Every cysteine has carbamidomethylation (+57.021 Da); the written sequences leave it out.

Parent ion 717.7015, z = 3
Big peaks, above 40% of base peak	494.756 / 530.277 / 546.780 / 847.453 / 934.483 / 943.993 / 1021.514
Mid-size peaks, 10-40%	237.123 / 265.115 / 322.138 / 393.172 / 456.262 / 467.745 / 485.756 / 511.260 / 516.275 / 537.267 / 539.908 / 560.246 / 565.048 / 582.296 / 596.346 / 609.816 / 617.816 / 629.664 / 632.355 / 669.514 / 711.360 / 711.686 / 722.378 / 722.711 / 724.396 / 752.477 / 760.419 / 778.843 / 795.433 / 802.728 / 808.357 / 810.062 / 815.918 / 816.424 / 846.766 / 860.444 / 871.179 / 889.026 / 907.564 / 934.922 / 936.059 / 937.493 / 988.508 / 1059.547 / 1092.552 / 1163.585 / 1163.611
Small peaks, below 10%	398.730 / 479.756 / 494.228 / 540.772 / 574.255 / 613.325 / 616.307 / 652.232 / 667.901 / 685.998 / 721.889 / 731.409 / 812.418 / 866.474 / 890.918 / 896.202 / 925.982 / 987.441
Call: TYGAKPIEGAAASSSQEEVKK
Confidence in the match: very high
Mods: none | Molecular formula: C92H151N25O34 | Precursor error: -1.3 ppm | Intensity explained: 64% | Measured neutral mass: 2150.083 Da | Residues the ladder does not order: T1-Y2, P6-I7, E17-K21
Labelled peaks: 237.123 [a2], 265.115 [b2], 322.138 [b3], 393.172 [b4], 467.745 [y8^2+], 485.756 [b10-18^2+], 494.756 [b10^2+], 511.260 [y9^2+], 530.277 [b11^2+], 546.780 [y10^2+], 582.296 [y11^2+], 617.816 [y12^2+], 629.664 [y19^3+], 632.355 [y5], 731.409 [b7], 760.419 [y6], 815.918 [y16^2+], 816.424 [y16^2+ isotope], 847.453 [y7], 860.444 [b8], 934.483 [y8], 943.993 [y19^2+], 988.508 [b10], 1021.514 [y9], 1059.547 [b11], 1092.552 [y10], 1163.585 [y11]

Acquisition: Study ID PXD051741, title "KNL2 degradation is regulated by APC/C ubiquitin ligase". Sample from Arabidopsis thaliana. Recorded for this sample: extract: IgG bead affinity purification, in-gel tryptic digest. Proteins were cut into peptides with trypsin. Spectrometer: maXis.